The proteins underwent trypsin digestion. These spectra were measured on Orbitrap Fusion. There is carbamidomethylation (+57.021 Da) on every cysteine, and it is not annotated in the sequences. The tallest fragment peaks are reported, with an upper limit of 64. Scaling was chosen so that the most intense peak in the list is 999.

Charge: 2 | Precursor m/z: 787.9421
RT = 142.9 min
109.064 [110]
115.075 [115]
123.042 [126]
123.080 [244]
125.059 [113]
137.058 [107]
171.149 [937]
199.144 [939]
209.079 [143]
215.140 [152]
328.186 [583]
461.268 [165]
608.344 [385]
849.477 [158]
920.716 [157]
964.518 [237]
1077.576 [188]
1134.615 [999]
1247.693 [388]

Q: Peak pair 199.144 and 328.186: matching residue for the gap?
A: Gap: 129.042 | Match: glutamate (E) | Residue mass: 129.043

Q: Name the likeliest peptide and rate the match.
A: {"VVEIGLDQIFNSLK": "99%"}

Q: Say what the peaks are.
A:
y4	461.268
y5	608.344
y7	849.477
y8	964.518
y9	1077.576
y10	1134.615
y11	1247.693
b2	199.144
b3	328.186
a2	171.149